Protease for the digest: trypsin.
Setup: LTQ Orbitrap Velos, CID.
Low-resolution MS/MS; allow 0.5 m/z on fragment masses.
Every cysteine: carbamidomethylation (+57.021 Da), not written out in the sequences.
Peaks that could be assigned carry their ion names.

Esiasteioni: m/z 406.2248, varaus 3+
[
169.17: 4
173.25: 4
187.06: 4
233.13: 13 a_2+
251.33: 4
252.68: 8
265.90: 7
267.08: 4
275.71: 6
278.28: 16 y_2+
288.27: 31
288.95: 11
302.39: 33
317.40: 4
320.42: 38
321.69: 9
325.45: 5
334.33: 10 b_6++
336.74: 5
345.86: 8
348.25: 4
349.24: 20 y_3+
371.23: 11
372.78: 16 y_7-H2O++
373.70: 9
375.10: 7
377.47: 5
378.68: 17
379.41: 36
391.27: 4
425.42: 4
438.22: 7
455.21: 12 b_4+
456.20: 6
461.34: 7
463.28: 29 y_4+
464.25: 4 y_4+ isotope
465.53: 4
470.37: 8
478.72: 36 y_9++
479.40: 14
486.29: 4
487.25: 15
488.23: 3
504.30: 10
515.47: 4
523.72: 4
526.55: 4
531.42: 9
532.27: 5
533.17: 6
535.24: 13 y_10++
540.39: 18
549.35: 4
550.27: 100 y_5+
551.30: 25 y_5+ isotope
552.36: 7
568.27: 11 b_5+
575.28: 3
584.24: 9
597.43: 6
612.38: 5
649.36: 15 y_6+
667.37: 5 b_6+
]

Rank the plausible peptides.
M(ox)LGHLVSNAPR(+6) 0.99

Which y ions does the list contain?
y2, y3, y4, y5, y6, y9 and y10.

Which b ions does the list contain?
b4, b5 and b6.